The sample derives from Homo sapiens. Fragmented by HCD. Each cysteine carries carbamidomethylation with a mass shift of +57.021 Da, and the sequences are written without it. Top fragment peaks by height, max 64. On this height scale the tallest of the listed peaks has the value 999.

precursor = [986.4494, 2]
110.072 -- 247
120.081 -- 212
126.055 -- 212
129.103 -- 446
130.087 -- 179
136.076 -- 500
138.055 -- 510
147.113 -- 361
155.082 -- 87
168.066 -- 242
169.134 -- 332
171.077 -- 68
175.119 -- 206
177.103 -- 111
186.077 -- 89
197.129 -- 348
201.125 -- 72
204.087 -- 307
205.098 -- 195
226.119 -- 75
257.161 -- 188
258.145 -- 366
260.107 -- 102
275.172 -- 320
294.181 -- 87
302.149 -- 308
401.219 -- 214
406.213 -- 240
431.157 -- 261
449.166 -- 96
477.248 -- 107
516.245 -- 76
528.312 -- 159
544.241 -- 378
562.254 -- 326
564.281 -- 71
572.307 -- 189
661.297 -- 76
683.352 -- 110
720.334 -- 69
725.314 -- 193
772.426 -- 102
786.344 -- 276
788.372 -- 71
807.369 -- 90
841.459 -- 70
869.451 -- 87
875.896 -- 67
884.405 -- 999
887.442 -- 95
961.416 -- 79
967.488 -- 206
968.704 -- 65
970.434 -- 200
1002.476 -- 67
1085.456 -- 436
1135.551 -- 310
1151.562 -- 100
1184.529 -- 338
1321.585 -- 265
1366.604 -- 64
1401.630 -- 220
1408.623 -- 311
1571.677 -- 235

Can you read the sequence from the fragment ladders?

The precursor sits at m/z 986.4494 with charge 2+, so the neutral mass is 1970.884 Da.

y series from the C-terminal end, starting value H2O + H+ (19.018):
y1 147.113: +128.095 = K
y2 275.172: +128.059 = Q
y3 406.213: +131.041 = M
y4 477.248: +71.035 = A
y6 720.334: +243.086 = a gap that may be D + Q, or E + N, or G + W (this step gives no order)
y7 807.369: +87.035 = S
y8 970.434: +163.065 = Y
y9 1085.456: +115.022 = D
y10 1184.529: +99.073 = V
y11 1321.585: +137.056 = H
y12 1408.623: +87.038 = S
y13 1571.677: +163.054 = Y
Step from the last y ion to MH+: 400.21 = a gap, left open

The b ladder begins at 1.007 (a proton) and is read from the N-terminus:
b2 205.098: +204.091 = a gap that may be F + G (this step gives no order)
b3 302.149: +97.051 = P
b4 401.219: +99.070 = V
b5 564.281: +163.062 = Y
b7 788.372: +224.091 = a gap that may be H + S (this step gives no order)
b8 887.442: +99.070 = V
b9 1002.476: +115.034 = D
b 1366.604: +364.128 = a gap, left open

Given the precursor mass, the b ion at 1366.604 and the y ion at 720.334 break bonds that are 114.04 apart: N
Given the precursor mass, the b ion at 1366.604 and the y ion at 477.248 break bonds that are 129.05 apart: E

The steps fix <gap 204.091>PVYSHVDYSNEAMQK, where a mass stands for residues that they leave open.

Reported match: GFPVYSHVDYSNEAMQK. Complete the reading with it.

Gap 204.091 -> GF (204.090)
Peptide mass: 1970.883 Da (calculated).

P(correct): 0.99
Assigned peaks: 110.072 -> imm(H) | 120.081 -> imm(F) | 129.103 -> y1-H2O | 130.087 -> y1-NH3 | 136.076 -> imm(Y) | 147.113 -> y1 | 169.134 -> int. PV-CO | 177.103 -> a2 | 197.129 -> int. PV | 205.098 -> b2 | 257.161 -> y2-H2O | 258.145 -> y2-NH3 | 260.107 -> int. MQ | 275.172 -> y2 | 302.149 -> b3 | 401.219 -> b4 | 406.213 -> y3 | 477.248 -> y4 | 564.281 -> b5 | 661.297 -> y11²⁺ | 683.352 -> int. PVYSHV | 720.334 -> y6 | 786.344 -> y13²⁺ | 788.372 -> b7 | 807.369 -> y7 | 875.896 -> y15-NH3²⁺ | 884.405 -> y15²⁺ | 887.442 -> b8 | 970.434 -> y8 | 1002.476 -> b9 | 1085.456 -> y9 | 1184.529 -> y10 | 1321.585 -> y11 | 1366.604 -> b12 | 1408.623 -> y12 | 1571.677 -> y13